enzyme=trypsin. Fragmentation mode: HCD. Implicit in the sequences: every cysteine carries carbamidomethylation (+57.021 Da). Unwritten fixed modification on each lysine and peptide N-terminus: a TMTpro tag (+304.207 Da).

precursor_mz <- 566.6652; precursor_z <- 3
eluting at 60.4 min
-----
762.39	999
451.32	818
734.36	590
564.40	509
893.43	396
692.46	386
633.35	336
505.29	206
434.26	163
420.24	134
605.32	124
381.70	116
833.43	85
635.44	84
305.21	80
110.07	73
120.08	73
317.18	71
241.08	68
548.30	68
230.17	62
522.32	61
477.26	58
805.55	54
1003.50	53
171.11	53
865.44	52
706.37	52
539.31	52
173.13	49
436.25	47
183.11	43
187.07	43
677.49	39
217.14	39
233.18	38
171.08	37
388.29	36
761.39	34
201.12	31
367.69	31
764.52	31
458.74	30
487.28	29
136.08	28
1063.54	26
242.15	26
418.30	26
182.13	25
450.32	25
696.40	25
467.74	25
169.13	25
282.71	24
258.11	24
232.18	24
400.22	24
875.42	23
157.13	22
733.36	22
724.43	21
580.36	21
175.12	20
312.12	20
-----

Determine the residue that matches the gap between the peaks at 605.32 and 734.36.
The two peaks differ by 129.04; this matches glutamate (E), residue mass 129.04.

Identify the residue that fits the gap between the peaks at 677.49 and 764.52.
A residue mass of 87.03, that of serine (S), matches the observed gap of 87.03.

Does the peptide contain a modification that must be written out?
No, none.

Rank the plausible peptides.
GDAGEVTSLLK
Certainty: 90%

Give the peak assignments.
451.32: y(1)
734.36: b(5)
564.40: y(2)
605.32: b(4)
833.43: b(6)
305.21: cleaved tag
548.30: b(3)
477.26: b(2)
1003.50: b(8)-H2O
706.37: a(5)
677.49: y(3)
764.52: y(4)
282.71: y(2)++
258.11: int. AGE
Probably mixed in: EAQEMIGALK [z=3] - b(2) 505.29, b(3) 633.35, y(3) 635.44, y(4) 692.46, b(4) 762.39, y(5) 805.55, b(5) 893.43, b(7) 1063.54